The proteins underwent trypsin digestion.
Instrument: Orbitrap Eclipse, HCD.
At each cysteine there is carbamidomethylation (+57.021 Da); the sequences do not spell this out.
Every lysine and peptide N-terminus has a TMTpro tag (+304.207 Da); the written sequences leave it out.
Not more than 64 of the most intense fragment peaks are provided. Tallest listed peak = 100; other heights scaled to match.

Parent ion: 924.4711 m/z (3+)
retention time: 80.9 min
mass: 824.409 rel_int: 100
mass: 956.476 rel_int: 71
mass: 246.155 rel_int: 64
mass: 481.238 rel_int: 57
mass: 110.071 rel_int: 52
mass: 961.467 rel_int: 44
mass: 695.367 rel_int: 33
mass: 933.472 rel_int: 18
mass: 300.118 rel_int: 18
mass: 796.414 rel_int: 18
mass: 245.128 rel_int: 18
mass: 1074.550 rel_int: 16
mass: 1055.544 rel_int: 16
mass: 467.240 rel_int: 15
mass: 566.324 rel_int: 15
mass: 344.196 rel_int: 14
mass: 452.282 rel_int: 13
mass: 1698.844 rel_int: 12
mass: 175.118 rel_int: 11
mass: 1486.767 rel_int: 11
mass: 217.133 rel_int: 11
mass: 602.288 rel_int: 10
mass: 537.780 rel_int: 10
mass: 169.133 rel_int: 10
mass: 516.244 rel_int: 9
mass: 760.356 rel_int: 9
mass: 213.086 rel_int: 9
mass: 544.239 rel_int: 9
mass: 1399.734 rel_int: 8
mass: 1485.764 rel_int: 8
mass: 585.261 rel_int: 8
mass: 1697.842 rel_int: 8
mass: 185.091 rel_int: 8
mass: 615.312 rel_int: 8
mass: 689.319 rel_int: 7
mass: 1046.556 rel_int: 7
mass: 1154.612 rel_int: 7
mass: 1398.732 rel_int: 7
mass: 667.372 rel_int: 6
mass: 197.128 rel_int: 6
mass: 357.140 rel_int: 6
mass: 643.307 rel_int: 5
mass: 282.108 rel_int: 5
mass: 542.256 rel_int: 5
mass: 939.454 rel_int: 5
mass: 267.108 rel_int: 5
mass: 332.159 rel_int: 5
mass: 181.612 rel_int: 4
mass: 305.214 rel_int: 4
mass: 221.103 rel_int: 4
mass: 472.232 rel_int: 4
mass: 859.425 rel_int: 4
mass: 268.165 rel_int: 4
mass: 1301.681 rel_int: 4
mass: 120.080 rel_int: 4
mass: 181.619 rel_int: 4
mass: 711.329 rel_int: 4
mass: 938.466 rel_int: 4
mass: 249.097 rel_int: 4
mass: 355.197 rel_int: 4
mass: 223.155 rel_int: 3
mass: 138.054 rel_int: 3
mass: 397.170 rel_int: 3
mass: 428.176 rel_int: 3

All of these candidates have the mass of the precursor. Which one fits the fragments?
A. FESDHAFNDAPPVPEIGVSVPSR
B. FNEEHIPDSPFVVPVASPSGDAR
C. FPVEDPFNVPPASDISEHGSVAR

Selected: B, FNEEHIPDSPFVVPVASPSGDAR.

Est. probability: 0.99
Labelled peaks: b4+ at 824.409 | y10+ at 956.476 | y2+ at 246.155 | b5++ at 481.238 | immonium H at 110.071 | b5+ at 961.467 | b3+ at 695.367 | a5+ at 933.472 | int PDS at 300.118 | a4+ at 796.414 | int PF at 245.128 | b6+ at 1074.550 | y11+ at 1055.544 | b2+ at 566.324 | int PFV at 344.196 | b1+ at 452.282 | b12-H2O+ at 1698.844 | y1+ at 175.118 | y15+ 13C at 1486.767 | int PF-CO at 217.133 | y6+ at 602.288 | b6++ at 537.780 | int VP-CO at 169.133 | y8+ at 760.356 | int PD at 213.086 | int PDSPF at 544.239 | y14+ 13C at 1399.734 | y15+ at 1485.764 | y6-NH3+ at 585.261 | y17+ at 1697.842 | int SP at 185.091 | y7+ at 689.319 | a6+ at 1046.556 | y12+ at 1154.612 | y14+ at 1398.732 | a3+ at 667.372 | int VP at 197.128 | int PSGD at 357.140 | int PDSPFV at 643.307 | int PDS-H2O at 282.108 | y10-NH3+ at 939.454 | int EH at 267.108 | int SPF at 332.159 | whole tag at 305.214 | b5-H2O++ at 472.232 | y9+ at 859.425 | int PVA at 268.165 | y13+ at 1301.681 | immonium F at 120.080 | y10-H2O+ at 938.466 | int EH-H2O at 249.097 | int PVAS at 355.197 | int PDSP at 397.170 | int PSGDA at 428.176